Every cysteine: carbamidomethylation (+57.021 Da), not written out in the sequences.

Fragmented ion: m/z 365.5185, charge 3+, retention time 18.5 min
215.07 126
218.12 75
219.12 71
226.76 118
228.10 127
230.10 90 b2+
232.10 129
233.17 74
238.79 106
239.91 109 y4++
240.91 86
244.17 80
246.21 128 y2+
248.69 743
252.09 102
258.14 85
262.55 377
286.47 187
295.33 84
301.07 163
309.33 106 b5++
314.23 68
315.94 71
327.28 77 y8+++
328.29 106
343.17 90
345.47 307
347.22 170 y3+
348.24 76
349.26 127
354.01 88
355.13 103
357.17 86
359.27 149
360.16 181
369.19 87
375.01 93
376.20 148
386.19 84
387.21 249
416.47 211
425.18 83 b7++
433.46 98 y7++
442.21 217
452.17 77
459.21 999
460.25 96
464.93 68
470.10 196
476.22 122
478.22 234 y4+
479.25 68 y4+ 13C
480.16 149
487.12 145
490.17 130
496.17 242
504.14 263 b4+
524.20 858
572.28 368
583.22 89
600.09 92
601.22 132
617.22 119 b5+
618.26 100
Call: DNHHIMTVK
Chance of being right: 0.98
Calculated mass: 1093.5339 Da
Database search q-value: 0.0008
Source protein: Copper transport protein CutJ (cutJ, C0SP95)
Residues: 80-88
Protein's organism: Bacillus subtilis
Measured neutral mass: 1093.534 Da
Residues the ladder does not order: V8-K9

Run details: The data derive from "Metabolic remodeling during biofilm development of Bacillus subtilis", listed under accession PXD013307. Sample from Bacillus subtilis subsp. subtilis NCIB 3610 = ATCC 6051 = DSM 10. Recorded for this sample: strain: NCIB 3610; material: pellicle biofilm cells; time: 32 h. The peptides come from proteins digested with trypsin. Peptide fragmentation: HCD. MS2 resolution: low (0.5 m/z tolerance).